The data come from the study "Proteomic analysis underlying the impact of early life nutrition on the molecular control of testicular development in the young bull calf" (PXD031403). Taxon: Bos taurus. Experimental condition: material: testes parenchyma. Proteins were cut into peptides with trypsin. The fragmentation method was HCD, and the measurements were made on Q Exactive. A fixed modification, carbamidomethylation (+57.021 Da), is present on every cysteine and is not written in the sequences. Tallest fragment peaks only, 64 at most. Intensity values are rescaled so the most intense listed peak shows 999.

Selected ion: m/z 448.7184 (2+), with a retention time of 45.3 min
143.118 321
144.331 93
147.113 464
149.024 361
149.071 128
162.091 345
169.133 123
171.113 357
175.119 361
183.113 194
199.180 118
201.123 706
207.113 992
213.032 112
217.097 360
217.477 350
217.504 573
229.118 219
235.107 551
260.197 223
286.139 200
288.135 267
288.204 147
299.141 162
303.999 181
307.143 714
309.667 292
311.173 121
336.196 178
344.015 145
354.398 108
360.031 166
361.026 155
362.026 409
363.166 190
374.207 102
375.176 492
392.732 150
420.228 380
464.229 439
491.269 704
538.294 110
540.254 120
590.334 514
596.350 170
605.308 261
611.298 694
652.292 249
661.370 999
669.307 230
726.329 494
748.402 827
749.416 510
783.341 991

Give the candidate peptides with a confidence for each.
IGDFGMTR, confident, 99%

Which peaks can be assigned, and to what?
143.12 → a2
171.11 → b2
175.12 → y1
286.14 → b3
464.23 → y4
611.30 → y5
726.33 → y6
783.34 → y7
Probably co-isolated: FSAVALCK, charge 2, m/z 448.24; its peaks: y1 147.11, b2 235.11, y2 307.14, y3 420.23, y5 590.33, y6 661.37, y7 748.40